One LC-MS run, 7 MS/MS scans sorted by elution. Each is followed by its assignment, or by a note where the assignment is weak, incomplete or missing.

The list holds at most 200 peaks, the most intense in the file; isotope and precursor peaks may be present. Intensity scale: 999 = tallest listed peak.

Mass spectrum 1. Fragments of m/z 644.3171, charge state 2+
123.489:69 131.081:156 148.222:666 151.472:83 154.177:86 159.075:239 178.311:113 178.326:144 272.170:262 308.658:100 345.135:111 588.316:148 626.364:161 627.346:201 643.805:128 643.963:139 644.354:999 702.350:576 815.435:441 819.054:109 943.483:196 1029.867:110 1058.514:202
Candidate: SAADQINQSTPR
Estimated confidence: near certain
What each peak is:
272.17 y2 +PR
588.32 y5 +QST
702.35 y6 +N
815.44 y7 +I
943.48 y8 +Q
1058.51 y9 +D
159.08 b2 +SA
345.14 b4 +AD
131.08 a2

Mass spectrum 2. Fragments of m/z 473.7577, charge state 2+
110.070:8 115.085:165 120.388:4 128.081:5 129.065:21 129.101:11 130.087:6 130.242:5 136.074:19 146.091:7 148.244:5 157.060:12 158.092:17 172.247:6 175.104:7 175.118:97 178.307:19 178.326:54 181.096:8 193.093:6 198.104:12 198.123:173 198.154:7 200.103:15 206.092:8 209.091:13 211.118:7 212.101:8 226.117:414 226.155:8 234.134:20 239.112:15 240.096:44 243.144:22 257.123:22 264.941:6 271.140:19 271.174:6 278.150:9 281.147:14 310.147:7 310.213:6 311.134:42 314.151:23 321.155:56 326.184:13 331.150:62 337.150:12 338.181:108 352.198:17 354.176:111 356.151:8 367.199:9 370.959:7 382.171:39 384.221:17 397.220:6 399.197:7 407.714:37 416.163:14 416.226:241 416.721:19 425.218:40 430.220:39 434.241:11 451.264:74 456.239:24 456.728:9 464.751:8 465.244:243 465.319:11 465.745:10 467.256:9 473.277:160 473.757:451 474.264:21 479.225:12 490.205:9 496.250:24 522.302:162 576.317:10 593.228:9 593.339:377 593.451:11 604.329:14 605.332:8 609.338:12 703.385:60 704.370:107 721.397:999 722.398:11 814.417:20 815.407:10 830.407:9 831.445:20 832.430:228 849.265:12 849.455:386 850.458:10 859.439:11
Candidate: PQQAAIYR
Estimated confidence: near certain
What each peak is:
175.12 y1 +R
338.18 y2 +Y
451.26 y3 +I
522.30 y4 +A
593.34 y5 +A
721.40 y6 +Q
849.46 y7 +Q
226.12 b2 +PQ
354.18 b3 +Q
425.22 b4 +A
496.25 b5 +A
609.34 b6 +I
158.09 y1-NH3
321.16 y2-NH3
434.24 y3-NH3
576.32 y5-NH3
704.37 y6-NH3
832.43 y7-NH3
416.72 y7-NH3²⁺
209.09 b2-NH3
337.15 b3-NH3
479.23 b5-NH3
198.12 a2
326.18 a3
397.22 a4
464.75 p-H2O²⁺
465.24 p-NH3²⁺
473.76 p²⁺
200.10 internal QA
257.12 internal QQ
271.14 internal QAA
384.22 internal QAAI
399.20 internal QQAA
136.07 Imm-Y
465.75 p-NH3²⁺ iso1
722.40 y6 iso1
850.46 y7 iso1

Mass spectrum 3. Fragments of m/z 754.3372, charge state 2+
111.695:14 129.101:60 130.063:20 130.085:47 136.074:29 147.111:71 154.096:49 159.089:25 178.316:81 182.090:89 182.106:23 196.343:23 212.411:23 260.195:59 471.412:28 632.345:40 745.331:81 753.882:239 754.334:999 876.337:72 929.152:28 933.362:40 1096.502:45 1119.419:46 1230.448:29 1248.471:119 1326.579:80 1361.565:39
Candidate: QAT(-h2o)EGYEDGWELK
Estimated confidence: toss-up
Next best: QATE(-h2o)GYEDGWELK [long shot]
The site of the modification is ambiguous.
What each peak is, assuming the first:
147.11 y1 +K
260.20 y2 +L
632.35 y5 +GWE
1096.50 y9
876.34 b8
933.36 b9 +G
1119.42 b10 +W
1248.47 b11 +E
1361.57 b12 +L
129.10 y1-H2O
130.09 y1-NH3
182.09 b2-H2O
1230.45 b11-H2O
745.33 p-H2O²⁺
754.33 p²⁺
136.07 Imm-Y
159.09 Imm-W

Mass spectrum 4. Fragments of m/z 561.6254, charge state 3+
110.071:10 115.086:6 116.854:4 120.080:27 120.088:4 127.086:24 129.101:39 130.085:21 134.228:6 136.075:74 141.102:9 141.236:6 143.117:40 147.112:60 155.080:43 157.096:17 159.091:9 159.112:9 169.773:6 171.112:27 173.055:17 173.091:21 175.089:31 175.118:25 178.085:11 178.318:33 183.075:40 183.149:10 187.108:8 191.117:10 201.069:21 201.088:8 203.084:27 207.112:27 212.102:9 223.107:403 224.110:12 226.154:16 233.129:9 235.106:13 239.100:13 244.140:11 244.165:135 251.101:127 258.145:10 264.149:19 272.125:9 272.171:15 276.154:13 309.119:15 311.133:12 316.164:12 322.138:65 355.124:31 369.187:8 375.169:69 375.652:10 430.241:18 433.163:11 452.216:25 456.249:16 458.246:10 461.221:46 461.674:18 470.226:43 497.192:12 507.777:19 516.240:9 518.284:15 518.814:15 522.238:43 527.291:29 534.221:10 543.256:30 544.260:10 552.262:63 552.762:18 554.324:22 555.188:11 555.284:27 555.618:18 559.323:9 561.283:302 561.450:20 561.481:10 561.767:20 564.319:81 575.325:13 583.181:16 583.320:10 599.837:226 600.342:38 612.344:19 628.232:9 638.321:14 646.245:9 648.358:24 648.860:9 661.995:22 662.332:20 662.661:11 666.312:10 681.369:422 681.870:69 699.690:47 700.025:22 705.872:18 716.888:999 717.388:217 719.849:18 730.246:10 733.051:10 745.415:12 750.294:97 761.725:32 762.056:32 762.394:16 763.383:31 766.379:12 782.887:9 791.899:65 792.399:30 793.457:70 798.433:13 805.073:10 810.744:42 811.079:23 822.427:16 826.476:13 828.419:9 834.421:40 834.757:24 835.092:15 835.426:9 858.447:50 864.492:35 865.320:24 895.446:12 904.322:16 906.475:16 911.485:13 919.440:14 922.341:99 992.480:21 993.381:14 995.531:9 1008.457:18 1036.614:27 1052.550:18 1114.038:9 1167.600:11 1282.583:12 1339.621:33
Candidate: VGDDGMAPLTLPRDPK isolated at M+1
Estimated confidence: very likely
What each peak is:
147.11 y1 +K
244.17 y2 +P
258.15 y4²⁺ +RD
612.34 y5 +P
826.48 y7 +TL
1036.61 y9 +PL
518.81 y9²⁺
554.32 y10²⁺ +A
648.36 y12²⁺ +GM
705.87 y13²⁺ +D
763.38 y14²⁺ +D
791.90 y15²⁺ +G
157.10 b2 +VG
272.13 b3 +D
646.25 b7
719.85 b14²⁺
130.09 y1-NH3
226.15 y2-H2O
782.89 y15-H2O²⁺
628.23 b7-H2O
129.10 a2
555.28 p-H2O³⁺
555.62 p-H2O³⁺ iso1
648.86 y12²⁺ iso1
792.40 y15²⁺ iso1

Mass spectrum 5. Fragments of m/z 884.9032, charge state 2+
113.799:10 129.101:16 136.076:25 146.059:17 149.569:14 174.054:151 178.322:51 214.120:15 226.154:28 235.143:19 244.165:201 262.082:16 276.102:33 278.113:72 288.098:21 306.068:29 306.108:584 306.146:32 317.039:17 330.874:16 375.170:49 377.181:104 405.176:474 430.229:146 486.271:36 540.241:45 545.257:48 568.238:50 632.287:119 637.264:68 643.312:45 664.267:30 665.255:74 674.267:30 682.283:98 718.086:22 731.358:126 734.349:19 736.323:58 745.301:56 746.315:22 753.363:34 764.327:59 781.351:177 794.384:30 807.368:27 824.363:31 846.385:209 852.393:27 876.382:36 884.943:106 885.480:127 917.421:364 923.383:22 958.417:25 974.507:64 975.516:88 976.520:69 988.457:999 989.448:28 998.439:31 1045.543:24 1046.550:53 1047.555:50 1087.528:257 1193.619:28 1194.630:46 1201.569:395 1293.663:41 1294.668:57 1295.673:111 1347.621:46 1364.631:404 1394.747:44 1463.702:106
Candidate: SW(diox)VYNVAADVSDGEPK
Estimated confidence: very likely
What each peak is:
244.17 y2 +PK
430.23 y4 +GE
545.26 y5 +D
632.29 y6 +S
731.36 y7 +V
846.39 y8 +D
917.42 y9 +A
988.46 y10 +A
1087.53 y11 +V
1201.57 y12 +N
1364.63 y13 +Y
1463.70 y14 +V
306.11 b2 +SW(diox)
405.18 b3 +V
568.24 b4 +Y
682.28 b5 +N
781.35 b6 +V
852.39 b7 +A
129.10 y1-H2O
226.15 y2-H2O
288.10 b2-H2O
664.27 b5-H2O
665.26 b5-NH3
764.33 b6-NH3
278.11 a2
377.18 a3
214.12 internal NV
136.08 Imm-Y

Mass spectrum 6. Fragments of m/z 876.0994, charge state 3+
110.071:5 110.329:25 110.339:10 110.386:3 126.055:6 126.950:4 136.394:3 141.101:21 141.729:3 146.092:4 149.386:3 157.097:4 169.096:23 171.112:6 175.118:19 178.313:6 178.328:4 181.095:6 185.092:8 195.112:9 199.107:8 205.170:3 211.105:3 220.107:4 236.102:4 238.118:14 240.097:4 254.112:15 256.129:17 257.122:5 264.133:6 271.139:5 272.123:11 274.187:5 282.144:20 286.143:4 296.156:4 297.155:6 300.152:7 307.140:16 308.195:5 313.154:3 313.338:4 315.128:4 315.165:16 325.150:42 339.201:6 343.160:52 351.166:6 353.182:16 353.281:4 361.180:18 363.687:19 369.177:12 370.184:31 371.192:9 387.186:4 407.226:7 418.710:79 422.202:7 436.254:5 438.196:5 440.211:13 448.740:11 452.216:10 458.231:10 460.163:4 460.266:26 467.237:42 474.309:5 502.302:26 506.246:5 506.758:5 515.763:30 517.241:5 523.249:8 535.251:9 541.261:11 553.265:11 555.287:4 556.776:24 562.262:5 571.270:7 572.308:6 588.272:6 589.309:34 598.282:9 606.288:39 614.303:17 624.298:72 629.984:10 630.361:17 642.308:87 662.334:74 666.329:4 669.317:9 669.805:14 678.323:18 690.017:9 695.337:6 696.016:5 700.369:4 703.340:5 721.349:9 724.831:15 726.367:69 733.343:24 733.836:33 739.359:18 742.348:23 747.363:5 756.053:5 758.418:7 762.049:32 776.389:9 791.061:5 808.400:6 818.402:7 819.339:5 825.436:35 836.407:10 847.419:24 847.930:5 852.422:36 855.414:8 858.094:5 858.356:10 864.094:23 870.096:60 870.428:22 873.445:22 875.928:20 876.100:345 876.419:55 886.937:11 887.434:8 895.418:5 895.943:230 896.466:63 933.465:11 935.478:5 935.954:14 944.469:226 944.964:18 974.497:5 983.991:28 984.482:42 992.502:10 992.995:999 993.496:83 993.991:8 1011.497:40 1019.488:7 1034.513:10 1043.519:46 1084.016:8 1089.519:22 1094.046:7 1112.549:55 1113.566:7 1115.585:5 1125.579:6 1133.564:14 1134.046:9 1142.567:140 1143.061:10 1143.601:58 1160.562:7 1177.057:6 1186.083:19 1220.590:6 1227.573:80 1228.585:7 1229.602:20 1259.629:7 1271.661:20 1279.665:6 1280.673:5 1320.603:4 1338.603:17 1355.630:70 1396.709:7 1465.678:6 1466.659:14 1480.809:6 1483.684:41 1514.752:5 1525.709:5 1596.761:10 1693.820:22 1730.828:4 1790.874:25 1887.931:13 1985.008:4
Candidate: APSSPTTPPPPIQQDTDAVHEWVR
Estimated confidence: very likely
What each peak is:
175.12 y1 +R
274.19 y2 +V
460.27 y3 +W
589.31 y4 +E
726.37 y5 +H
363.69 y5²⁺
825.44 y6 +V
896.47 y7 +A
448.74 y7²⁺
1011.50 y8 +D
1112.55 y9 +T
556.78 y9²⁺
1227.57 y10 +D
1355.63 y11 +Q
678.32 y11²⁺
1483.68 y12 +Q
742.35 y12²⁺
1596.76 y13 +I
1693.82 y14 +P
847.42 y14²⁺
1790.87 y15 +P
895.94 y15²⁺
1887.93 y16 +P
944.47 y16²⁺
993.00 y17²⁺ +P
1043.52 y18²⁺ +T
1094.05 y19²⁺ +T
1142.57 y20²⁺ +P
1186.08 y21²⁺ +S
791.06 y21³⁺
1229.60 y22²⁺ +S
852.42 y23³⁺ +P
169.10 b2 +AP
256.13 b3 +S
343.16 b4 +S
440.21 b5 +P
541.26 b6 +T
642.31 b7 +T
739.36 b8 +P
836.41 b9 +P
933.47 b10 +P
1143.60 b12 +PI
1271.66 b13 +Q
1514.75 b15 +QD
1730.83 b17 +TD
1019.49 b20²⁺ +AVH
1084.02 b21²⁺ +E
1177.06 b22²⁺ +W
808.40 y6-NH3
1338.60 y11-NH3
669.32 y11-H2O²⁺
669.81 y11-NH3²⁺
1465.68 y12-H2O
1466.66 y12-NH3
733.34 y12-H2O²⁺
733.84 y12-NH3²⁺
886.94 y15-H2O²⁺
935.95 y16-NH3²⁺
983.99 y17-H2O²⁺
984.48 y17-NH3²⁺
1034.51 y18-H2O²⁺
1133.56 y20-H2O²⁺
1134.05 y20-NH3²⁺
1220.59 y22-H2O²⁺
238.12 b3-H2O
325.15 b4-H2O
422.20 b5-H2O
523.25 b6-H2O
624.30 b7-H2O
721.35 b8-H2O
818.40 b9-H2O
141.10 a2
315.17 a4
870.10 p-H2O³⁺
876.10 p³⁺
157.10 internal PS-CO
171.11 internal AV
181.10 internal PT-H2O
185.09 internal PS
195.11 internal PP
199.11 internal PT
254.11 internal PSS-H2O
257.12 internal QQ
272.12 internal PSS
282.14 internal PTT-H2O
300.15 internal PTT
308.20 internal PPI
339.20 internal PIQ
369.18 internal PSSP
387.19 internal SPTT
436.25 internal PPIQ
460.16 internal QDTD
502.30 internal PPPPI
571.27 internal PSSPTT
630.36 internal PPPPIQ
110.07 Imm-H
870.43 p-H2O³⁺ iso1
887.43 y15-H2O²⁺ iso1
944.96 y16²⁺ iso1
993.50 y17²⁺ iso1
993.99 y17²⁺ iso2
1143.06 y20²⁺ iso1
1228.59 y10 iso1

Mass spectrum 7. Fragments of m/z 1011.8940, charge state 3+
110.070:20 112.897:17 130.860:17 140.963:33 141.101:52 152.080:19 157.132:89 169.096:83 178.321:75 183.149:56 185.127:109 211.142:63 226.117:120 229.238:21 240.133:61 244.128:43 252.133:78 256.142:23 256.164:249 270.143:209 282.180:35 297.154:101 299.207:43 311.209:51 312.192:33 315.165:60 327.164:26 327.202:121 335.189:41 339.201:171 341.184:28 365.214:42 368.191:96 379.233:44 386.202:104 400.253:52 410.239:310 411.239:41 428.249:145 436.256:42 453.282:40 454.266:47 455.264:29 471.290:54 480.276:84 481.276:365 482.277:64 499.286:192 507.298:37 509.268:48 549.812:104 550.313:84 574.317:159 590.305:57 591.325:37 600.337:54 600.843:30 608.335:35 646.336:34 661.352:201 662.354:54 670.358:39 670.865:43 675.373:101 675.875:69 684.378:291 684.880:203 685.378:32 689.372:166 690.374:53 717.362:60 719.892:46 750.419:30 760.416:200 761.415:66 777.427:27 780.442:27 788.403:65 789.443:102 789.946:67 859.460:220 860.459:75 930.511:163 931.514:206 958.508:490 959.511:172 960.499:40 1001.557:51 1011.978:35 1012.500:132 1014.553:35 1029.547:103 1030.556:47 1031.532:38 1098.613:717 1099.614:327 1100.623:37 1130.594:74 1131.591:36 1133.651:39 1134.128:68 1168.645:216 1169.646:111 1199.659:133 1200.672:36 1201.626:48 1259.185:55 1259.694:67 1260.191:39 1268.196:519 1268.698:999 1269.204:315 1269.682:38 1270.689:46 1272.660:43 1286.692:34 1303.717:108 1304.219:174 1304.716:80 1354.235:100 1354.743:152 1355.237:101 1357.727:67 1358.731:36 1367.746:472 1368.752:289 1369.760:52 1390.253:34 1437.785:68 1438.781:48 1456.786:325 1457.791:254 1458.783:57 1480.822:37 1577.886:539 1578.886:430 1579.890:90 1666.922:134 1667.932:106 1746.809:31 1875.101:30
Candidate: ALAATAPTAPAAHAAAVPLPATPAAVVSPAASTK
Estimated confidence: near certain
What each peak is:
335.19 y3 +STK
574.32 y6 +PAA
661.35 y7 +S
760.42 y8 +V
930.51 y10 +AV
1001.56 y11 +A
1098.61 y12 +P
549.81 y12²⁺
1199.66 y13 +T
600.34 y13²⁺
1270.69 y14 +A
1367.75 y15 +P
684.38 y15²⁺
1480.82 y16 +L
1577.89 y17 +P
789.44 y17²⁺
1268.20 y28²⁺
1303.72 y29²⁺ +A
1354.24 y30²⁺ +T
185.13 b2 +AL
256.16 b3 +A
327.20 b4 +A
428.25 b5 +T
499.29 b6 +A
608.34 b14²⁺
1286.69 b15 +A
1357.73 b16 +A
1456.79 b17 +V
777.43 b18²⁺ +P
1666.92 b19 +L
591.33 y13-H2O²⁺
675.37 y15-H2O²⁺
780.44 y17-H2O²⁺
1259.19 y28-H2O²⁺
410.24 b5-H2O
481.28 b6-H2O
750.42 b9-H2O
670.36 b16-H2O²⁺
719.89 b17-H2O²⁺
157.13 a2
299.21 a4
400.25 a5
471.29 a6
141.10 internal AP-CO
169.10 internal AP
183.15 internal PL-CO
211.14 internal PL
226.12 internal AAT-H2O
240.13 internal APA
244.13 internal AAT
252.13 internal TAP-H2O
270.14 internal TAP
282.18 internal LPA
315.17 internal AATA
327.16 internal SPAA
339.20 internal AAVP
341.18 internal ATAP
379.23 internal PLPA
509.27 internal PTAPAA
110.07 Imm-H
411.24 b5-H2O iso1
482.28 b6-H2O iso1
550.31 y12²⁺ iso1
600.84 y13²⁺ iso1
662.35 y7 iso1
670.87 b16-H2O²⁺ iso1
675.88 y15-H2O²⁺ iso1
684.88 y15²⁺ iso1
685.38 y15²⁺ iso2
761.42 y8 iso1
789.95 y17²⁺ iso1
1099.61 y12 iso1
1100.62 y12 iso2
1200.67 y13 iso1
1259.69 y28-H2O²⁺ iso1
1260.19 y28-H2O²⁺ iso2
1268.70 y28²⁺ iso1
1269.20 y28²⁺ iso2
1304.22 y29²⁺ iso1
1304.72 y29²⁺ iso2
1354.74 y30²⁺ iso1
1355.24 y30²⁺ iso2
1358.73 b16 iso1
1368.75 y15 iso1
1369.76 y15 iso2
1457.79 b17 iso1
1458.78 b17 iso2
1578.89 y17 iso1
1579.89 y17 iso2
1667.93 b19 iso1

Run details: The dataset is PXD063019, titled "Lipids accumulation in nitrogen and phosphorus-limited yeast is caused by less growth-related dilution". Species in the dataset: Yarrowia lipolytica and Rhodotorula toruloides. The sample: strain: IFO0880; material: cells; method: label-free data-dependent acquisition, Orbitrap Fusion Lumos. Protease for the digest: trypsin. Which fragmentation method? HCD.